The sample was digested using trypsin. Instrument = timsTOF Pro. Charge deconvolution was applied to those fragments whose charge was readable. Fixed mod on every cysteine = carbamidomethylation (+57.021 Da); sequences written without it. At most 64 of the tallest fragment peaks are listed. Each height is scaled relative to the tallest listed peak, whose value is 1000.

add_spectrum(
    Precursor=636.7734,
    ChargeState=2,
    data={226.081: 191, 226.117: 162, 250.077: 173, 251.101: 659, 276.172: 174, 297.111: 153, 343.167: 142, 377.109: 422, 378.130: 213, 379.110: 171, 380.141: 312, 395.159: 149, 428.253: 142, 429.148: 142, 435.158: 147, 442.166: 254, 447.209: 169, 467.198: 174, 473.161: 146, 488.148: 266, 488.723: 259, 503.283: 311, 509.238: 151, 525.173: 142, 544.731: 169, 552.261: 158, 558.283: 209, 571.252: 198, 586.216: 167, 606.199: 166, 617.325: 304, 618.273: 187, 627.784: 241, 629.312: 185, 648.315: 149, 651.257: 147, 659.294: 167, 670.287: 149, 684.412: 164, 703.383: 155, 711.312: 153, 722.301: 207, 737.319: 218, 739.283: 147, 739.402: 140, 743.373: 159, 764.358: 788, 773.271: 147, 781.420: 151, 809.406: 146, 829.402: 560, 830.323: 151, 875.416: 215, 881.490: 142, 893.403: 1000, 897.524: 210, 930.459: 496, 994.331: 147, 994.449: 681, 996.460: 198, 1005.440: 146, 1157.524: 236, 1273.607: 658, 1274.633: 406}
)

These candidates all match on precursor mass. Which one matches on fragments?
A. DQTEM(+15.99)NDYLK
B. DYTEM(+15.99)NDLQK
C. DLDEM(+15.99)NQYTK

Option B, DYTEM(+15.99)NDLQK. Count the b and y ions that match: 1 for A, 8 for B and 1 for C.

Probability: 0.99
Fragment assignments: a2 at 251.101, int(M(+15.99)ND) at 377.109, int(TEM(+15.99)) at 378.130, b3 at 380.141, y7^2 at 447.209, y8-H2O^2 at 488.723, y4 at 503.283, y5 at 617.325, y6 at 764.358, y7-CH4SO at 829.402, y7 at 893.403, y8 at 994.449, y9 at 1157.524